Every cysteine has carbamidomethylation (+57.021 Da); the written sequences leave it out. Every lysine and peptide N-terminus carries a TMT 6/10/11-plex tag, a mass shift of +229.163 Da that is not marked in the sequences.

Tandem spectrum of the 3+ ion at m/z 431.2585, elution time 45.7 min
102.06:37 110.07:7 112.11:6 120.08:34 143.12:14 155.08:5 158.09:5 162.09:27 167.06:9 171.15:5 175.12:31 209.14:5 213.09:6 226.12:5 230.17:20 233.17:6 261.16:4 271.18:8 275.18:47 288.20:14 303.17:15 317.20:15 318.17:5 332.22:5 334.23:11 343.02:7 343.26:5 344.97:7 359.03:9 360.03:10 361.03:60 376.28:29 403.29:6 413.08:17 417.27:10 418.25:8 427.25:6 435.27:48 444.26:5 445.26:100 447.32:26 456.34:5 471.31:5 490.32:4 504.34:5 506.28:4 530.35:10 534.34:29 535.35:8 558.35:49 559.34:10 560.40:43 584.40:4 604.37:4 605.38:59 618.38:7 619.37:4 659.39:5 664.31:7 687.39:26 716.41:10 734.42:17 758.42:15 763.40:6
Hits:
1. SQLEAVFLR (99%)
Modifications: only the fixed ones; Molecular formula: C56[13C]4H99N14[15N]O16; Protein: 5'-3' exonuclease PLD3 (Pld3, Q5FVH2); Protein positions: 456-464; Measured neutral mass: 1290.754 Da
What each peak is: 102.06 imm E, 120.08 imm F, 158.09 y1-NH3+, 175.12 y1+, 230.17 cleaved tag, 233.17 internal FL-CO, 261.16 internal FL, 271.18 y2-NH3+, 288.20 y2+, 317.20 b1+, 417.27 a2+, 418.25 y3-NH3+, 427.25 b2-H2O+, 435.27 y3+, 445.26 b2+, 530.35 a3+, 534.34 y4+, 558.35 b3+, 605.38 y5+, 659.39 a4+, 687.39 b4+, 716.41 y6-H2O+, 734.42 y6+, 758.42 b5+

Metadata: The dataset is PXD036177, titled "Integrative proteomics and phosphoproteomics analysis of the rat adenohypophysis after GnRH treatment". Sample organism: Rattus norvegicus. Experimental condition: material: adenohypophysis; multiplexed conditions: negative control and GnRH (gonadorelin) treated. The proteins were cleaved with trypsin. Instrument: Q Exactive HF; fragmentation: HCD.